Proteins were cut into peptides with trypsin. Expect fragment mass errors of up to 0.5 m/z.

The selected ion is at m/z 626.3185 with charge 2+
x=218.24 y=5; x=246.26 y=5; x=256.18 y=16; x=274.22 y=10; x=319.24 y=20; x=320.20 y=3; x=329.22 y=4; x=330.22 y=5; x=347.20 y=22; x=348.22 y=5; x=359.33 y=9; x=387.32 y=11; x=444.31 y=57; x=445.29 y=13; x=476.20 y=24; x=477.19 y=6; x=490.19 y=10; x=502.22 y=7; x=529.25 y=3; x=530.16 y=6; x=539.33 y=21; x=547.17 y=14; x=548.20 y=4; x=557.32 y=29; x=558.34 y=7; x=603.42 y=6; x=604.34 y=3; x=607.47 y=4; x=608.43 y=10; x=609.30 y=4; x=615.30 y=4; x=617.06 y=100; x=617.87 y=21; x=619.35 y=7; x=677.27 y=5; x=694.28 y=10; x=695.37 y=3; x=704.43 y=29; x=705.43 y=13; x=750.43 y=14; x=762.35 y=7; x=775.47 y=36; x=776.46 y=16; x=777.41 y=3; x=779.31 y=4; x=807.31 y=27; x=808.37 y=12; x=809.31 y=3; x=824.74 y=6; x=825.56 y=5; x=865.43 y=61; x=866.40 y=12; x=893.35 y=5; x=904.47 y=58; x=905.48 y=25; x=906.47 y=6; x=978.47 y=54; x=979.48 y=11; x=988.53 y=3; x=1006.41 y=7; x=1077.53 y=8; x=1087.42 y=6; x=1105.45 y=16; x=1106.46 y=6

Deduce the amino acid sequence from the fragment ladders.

Neutral mass 1250.622 Da (precursor m/z 626.3185, 2+).

Stepping through the y ions from the C-terminus, beginning from water plus a proton (19.018):
y? 359.33: +340.31 = a gap that this step does not resolve
y? 490.19: +130.86 = M
y? 619.35: +129.16 = E
y? 750.43: +131.08 = M
y? 865.43: +115.00 = D
y? 978.47: +113.04 = L/I
y? 1077.53: +99.06 = V
From the last y ion to the whole peptide (MH+): 174.10 = a gap consistent with S + S

b series, N-terminal end first, starting from the mass of a proton (1.007):
b? 274.22: +273.21 = perhaps C(+57.02) + L/I, or S + W (order unknown)
b? 387.32: +113.10 = L/I
b? 502.22: +114.90 = D
b? 762.35: +260.13 = perhaps E + M, or F + L/I, or L/I + M(+15.99), or P + Y (order unknown)
b? 893.35: +131.00 = M
b? 1006.41: +113.06 = L/I
b? 1105.45: +99.04 = V
The whole peptide (MH+ - H2O) lies 128.17 above the last b ion, matching K/Q

Combined: {174.10}VLDMEMLV(K/Q). These steps give only the mass of each gap. L = Leu or Ile.

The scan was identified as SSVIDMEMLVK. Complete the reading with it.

- SS: calculated 174.064, observed 174.10
Its calculated mass is 1250.625 Da, and the precursor gives 1250.622.

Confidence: confident, 99%
Ion assignments: precursor-H2O(2+) = 617.06, y7 = 865.43, y8 = 978.47, y9(2+) = 539.33, b3-H2O = 256.18, b10 = 1105.45, y6 = 750.43, y7 iso1 = 866.40, y8 iso1 = 979.48, b4 = 387.32, y4 = 490.19, b3 = 274.22, y3 = 359.33, y9 = 1077.53, b9 = 1006.41, y5 = 619.35, b7 = 762.35, b5 = 502.22, b10-H2O = 1087.42, b10 iso1 = 1106.46, b8 = 893.35, b6-H2O = 615.30, b9-H2O = 988.53